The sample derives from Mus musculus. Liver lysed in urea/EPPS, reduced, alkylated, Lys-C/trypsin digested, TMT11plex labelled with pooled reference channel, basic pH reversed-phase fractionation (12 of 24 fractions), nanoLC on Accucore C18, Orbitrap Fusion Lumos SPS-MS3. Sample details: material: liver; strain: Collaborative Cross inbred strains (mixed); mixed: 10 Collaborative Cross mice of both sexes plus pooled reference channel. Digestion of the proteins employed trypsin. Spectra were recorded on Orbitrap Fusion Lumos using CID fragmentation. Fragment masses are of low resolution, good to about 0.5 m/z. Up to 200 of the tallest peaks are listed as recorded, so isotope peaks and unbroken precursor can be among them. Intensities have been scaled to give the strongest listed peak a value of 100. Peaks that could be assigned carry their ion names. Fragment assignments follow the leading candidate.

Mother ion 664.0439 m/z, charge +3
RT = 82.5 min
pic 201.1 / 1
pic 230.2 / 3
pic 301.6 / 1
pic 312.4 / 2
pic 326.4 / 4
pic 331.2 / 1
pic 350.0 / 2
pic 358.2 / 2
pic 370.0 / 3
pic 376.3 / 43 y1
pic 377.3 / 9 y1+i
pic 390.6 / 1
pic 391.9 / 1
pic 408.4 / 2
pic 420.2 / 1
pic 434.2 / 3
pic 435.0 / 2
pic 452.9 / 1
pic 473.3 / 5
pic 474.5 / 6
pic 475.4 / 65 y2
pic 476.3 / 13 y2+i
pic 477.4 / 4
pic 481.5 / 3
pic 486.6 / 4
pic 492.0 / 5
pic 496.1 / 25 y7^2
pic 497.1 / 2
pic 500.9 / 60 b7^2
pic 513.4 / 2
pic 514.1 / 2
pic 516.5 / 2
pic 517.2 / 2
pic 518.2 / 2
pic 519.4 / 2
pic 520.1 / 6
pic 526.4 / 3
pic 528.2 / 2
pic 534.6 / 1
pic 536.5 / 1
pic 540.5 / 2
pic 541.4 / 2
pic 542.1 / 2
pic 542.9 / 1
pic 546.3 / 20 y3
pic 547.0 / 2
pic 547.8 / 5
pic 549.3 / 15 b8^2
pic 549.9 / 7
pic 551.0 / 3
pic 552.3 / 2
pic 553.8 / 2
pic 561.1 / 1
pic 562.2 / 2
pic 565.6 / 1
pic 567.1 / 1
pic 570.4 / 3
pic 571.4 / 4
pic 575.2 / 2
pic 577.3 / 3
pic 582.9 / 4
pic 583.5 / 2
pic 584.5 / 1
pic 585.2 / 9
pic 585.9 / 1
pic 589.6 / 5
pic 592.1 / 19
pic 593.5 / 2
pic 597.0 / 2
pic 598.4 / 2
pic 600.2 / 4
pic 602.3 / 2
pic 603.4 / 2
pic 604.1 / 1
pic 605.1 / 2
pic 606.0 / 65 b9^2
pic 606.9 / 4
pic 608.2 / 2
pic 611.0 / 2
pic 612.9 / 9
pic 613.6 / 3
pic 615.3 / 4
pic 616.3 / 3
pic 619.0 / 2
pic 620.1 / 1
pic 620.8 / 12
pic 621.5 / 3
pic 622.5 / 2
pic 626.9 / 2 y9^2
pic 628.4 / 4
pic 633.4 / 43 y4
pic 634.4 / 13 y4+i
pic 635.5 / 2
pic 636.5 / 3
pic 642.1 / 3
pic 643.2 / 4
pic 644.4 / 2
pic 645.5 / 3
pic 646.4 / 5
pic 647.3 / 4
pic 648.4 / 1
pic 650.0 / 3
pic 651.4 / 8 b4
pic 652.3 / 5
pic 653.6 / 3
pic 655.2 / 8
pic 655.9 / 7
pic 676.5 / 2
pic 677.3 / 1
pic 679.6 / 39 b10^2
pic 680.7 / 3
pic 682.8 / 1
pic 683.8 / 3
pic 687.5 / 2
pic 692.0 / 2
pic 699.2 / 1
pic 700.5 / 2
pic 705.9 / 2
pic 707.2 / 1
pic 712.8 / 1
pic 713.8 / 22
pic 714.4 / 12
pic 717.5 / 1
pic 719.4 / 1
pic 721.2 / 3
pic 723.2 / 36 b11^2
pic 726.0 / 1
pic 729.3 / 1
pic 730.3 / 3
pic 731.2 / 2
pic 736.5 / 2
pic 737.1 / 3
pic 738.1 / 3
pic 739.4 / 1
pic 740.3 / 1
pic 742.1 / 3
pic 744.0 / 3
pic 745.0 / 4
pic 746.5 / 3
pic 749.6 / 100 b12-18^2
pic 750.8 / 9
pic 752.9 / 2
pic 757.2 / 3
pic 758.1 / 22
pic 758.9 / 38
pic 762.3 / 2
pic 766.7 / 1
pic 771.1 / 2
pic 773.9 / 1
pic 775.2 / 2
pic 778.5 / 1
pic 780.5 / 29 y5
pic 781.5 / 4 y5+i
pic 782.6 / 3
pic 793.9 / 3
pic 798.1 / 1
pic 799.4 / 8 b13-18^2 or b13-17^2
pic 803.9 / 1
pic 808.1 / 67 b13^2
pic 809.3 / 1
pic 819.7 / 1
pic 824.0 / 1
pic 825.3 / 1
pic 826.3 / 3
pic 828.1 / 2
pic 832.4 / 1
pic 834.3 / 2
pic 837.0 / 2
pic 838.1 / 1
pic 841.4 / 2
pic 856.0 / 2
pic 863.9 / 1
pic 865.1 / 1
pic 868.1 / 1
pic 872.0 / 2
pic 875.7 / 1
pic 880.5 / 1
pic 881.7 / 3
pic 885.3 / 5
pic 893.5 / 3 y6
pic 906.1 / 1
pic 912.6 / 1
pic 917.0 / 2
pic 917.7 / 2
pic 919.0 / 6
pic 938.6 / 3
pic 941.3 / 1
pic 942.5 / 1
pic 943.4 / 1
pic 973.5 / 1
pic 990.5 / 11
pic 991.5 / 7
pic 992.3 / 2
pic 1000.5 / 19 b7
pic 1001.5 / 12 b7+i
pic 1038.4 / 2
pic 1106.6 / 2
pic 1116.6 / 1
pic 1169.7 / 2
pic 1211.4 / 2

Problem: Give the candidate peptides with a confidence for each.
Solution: [TMT6plex]-NHAVSFDPLFSAVK[TMT6plex] (almost certain, 99%)

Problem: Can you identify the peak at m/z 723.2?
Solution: That peak, m/z 723.2, is b11^2: the first 11 residues (NHAVSFDPLFS), charge 2+.

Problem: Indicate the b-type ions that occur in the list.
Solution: b4, b7, b8, b9, b10, b11 and b13.

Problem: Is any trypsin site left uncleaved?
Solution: Zero.